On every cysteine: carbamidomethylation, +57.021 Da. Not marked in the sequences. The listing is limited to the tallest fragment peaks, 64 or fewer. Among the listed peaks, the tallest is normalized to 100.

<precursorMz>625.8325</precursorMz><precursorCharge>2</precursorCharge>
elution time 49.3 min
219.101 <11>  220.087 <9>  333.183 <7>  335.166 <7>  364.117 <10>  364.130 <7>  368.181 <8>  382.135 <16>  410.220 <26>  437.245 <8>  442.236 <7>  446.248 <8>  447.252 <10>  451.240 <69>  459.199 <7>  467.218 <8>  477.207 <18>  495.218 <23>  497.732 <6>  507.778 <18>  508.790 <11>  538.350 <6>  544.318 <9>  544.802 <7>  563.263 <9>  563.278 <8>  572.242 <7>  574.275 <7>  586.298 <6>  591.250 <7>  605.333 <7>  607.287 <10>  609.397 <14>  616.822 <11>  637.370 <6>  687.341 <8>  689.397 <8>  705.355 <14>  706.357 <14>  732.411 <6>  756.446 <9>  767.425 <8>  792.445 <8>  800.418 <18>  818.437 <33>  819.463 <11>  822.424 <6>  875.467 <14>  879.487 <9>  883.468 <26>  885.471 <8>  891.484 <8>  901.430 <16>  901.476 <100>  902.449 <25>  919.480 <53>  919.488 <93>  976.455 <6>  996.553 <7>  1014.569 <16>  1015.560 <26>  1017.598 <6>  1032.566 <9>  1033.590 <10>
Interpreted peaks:
y2 +AE: 219.10
y7: 756.45
b3 +EHD: 382.14
b4 +L: 495.22
b6 +PL: 705.36
b7 +L: 818.44
b8 +T: 919.49
b9 +I: 1032.57
b3-H2O: 364.13
b4-H2O: 477.21
b6-H2O: 687.34
b7-H2O: 800.42
b8-H2O: 901.48
b8-H2O 2+: 451.24
b9-H2O: 1014.57
b9-H2O 2+: 507.78
prec-H2O 2+: 616.82
int. PLLTIA: 609.40
ID: EHDLPLLTIAE (prob. 99%)
Calculated monoisotopic mass: 1249.6554 Da
Mass error: -4.0 ppm
Intensity explained: 50%
Bond coverage: 6 of 10
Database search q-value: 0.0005
Neutral mass: 1249.650 Da
Cleavage: one end was not made by the enzyme

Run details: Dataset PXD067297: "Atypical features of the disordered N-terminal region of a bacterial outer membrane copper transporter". Source organism: Caulobacter vibrioides NA1000. Digestion enzyme: trypsin. The experiment used timsTOF Pro as its mass spectrometer.